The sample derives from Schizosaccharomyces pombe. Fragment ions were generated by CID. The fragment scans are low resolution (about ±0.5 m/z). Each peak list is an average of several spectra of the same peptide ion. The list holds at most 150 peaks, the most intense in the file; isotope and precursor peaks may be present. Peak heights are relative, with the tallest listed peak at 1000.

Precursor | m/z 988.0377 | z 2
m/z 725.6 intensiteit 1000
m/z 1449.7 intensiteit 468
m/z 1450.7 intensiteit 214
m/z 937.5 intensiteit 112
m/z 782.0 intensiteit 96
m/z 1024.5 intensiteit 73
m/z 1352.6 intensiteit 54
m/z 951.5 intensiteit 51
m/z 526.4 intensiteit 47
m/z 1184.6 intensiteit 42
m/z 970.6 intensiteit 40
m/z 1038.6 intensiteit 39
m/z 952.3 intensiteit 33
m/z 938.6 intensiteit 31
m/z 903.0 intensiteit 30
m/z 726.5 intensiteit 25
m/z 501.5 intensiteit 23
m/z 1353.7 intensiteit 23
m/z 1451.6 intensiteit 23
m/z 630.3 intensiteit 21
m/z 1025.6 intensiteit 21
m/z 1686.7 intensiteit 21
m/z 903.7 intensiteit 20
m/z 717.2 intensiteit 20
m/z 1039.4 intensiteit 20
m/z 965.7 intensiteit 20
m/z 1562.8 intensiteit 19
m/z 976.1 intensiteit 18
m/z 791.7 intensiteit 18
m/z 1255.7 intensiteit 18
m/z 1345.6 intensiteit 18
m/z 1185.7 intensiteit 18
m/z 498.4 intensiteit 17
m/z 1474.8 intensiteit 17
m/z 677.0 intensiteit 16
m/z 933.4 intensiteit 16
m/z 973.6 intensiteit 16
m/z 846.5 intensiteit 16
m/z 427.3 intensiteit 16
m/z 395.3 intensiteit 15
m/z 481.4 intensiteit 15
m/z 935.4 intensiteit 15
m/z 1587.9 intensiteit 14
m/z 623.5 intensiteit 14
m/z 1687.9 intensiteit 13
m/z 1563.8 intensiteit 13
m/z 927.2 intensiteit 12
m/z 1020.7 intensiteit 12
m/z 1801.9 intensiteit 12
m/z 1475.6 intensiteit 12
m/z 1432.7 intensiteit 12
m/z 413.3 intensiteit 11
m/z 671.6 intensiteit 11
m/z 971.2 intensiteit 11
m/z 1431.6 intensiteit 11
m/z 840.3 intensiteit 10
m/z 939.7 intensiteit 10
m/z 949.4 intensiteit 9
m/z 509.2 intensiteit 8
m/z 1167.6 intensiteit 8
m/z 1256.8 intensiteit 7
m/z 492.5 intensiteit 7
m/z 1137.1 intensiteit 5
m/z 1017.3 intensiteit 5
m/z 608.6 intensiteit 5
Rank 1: VALELPPAC[Carbamidomethyl]SPPIELVNR
Estimated confidence: 99%
Mods: carbamidomethylation on C9
Bond coverage: 8 of 17
Protein's organism: Schizosaccharomyces pombe
Labelled peaks: 725.6 [y13^2+] | 1449.7 [y13] | 1450.7 [y13 13C] | 937.5 [y8] | 782.0 [y14^2+] | 1024.5 [y9] | 1352.6 [y12] | 951.5 [b9] | 526.4 [b5] | 1184.6 [y10] | 1038.6 [b10] | 903.0 [y16^2+] | 1353.7 [y12 13C] | 630.3 [y5] | 1025.6 [y9 13C] | 1039.4 [b10 13C] | 1185.7 [y10 13C]